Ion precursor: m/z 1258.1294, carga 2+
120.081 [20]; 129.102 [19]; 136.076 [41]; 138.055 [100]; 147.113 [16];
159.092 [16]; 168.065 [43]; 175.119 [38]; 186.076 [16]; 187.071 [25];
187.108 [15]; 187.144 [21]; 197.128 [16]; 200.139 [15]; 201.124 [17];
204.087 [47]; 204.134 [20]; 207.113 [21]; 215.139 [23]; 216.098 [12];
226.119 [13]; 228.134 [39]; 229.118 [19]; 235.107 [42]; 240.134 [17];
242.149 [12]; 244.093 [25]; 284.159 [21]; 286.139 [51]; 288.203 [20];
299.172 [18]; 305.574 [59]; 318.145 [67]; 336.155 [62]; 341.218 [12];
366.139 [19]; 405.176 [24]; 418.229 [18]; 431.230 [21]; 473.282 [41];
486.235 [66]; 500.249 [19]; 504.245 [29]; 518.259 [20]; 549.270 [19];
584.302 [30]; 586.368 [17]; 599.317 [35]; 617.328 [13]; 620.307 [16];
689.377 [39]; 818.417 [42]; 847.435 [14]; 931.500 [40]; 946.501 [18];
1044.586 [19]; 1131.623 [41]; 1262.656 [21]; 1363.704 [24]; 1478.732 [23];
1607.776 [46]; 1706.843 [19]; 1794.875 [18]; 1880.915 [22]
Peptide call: AYTISVSSVEDTMSLLECLGQIR (near certain)
Formula: C107H179N27O38S2; Calculated monoisotopic mass: 2514.2346 Da; Intensity explained: 49%; Bond coverage: 17 of 22; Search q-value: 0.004; Protein match: Ryanodine receptor 1 (Ryr1, E9PZQ0); Location: 2142-2164; Organism: Mus musculus
Fragment annotation: y1 175.119, y2 288.203, y4 473.282, y5 586.368, y6 689.377, y7 818.417, y8 931.500, y9 1044.586, y10 1131.623, y11 1262.656, y12 1363.704, y13 1478.732, y14 1607.776, y15 1706.843, y17 1880.915, b2 235.107, b3 336.155, b3-H2O 318.145, b4-H2O 431.230, b5-H2O 518.259, b6-H2O 617.328, a2 207.113, int. SV 187.108, int. TI-CO 187.144, int. TI-H2O 197.128, int. IS 201.124, int. TI 215.139, int. VE 229.118, int. QI 242.149, int. LGQ 299.172, imm. Y 136.076

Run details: The biological material was derived from Mus musculus. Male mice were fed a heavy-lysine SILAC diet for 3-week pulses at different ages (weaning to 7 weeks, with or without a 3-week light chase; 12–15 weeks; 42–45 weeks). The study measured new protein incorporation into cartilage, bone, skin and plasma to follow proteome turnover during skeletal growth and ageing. Conditions of this sample: treatment: pulsed SILAC heavy lysine diet. Cleavage enzyme: trypsin. Fragmentation was done with HCD.